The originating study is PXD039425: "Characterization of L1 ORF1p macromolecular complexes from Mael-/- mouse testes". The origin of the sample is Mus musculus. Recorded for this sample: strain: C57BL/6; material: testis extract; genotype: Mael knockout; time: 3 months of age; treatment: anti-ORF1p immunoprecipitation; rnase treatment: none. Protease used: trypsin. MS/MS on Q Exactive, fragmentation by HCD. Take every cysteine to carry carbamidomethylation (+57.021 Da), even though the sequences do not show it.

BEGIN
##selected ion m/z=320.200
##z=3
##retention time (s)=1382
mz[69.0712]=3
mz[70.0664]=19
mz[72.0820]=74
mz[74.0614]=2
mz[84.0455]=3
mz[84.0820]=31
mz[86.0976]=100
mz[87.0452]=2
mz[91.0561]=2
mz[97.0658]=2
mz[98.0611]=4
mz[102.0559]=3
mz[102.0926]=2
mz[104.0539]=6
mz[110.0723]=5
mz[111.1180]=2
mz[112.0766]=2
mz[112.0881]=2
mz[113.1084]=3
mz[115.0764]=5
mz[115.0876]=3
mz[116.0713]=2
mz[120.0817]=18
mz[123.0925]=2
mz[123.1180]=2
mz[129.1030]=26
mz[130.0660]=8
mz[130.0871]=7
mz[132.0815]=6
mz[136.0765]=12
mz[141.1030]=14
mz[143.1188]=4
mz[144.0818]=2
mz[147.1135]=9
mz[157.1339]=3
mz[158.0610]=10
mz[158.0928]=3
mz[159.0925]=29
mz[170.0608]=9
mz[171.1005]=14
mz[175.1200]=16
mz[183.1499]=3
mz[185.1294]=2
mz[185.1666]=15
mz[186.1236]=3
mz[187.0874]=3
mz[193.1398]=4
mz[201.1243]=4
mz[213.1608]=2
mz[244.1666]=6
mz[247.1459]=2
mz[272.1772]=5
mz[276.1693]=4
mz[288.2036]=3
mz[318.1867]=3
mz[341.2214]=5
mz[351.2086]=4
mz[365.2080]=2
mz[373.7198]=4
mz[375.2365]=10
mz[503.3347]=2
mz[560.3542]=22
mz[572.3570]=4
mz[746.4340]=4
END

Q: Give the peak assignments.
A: 72.08 -> Imm-V, 74.06 -> Imm-T, 84.08 -> Imm-K-NH3, 86.10 -> Imm-L/I, 112.09 -> Imm-R-NH3, 158.09 -> y1-NH3, 159.09 -> Imm-W, 175.12 -> y1, 185.17 -> a2, 186.12 -> int. GK, 201.12 -> int. VT, 213.16 -> b2, 276.17 -> y2, 365.21 -> y6-NH3++, 373.72 -> y6++, 375.24 -> y3, 503.33 -> y4, 560.35 -> y5, 746.43 -> y6

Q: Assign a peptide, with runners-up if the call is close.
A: VIWGKVTR (prob. 99%)

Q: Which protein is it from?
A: Large ribosomal subunit protein eL33 (Rpl35a, O55142), residues 69 to 76.

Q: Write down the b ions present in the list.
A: b2.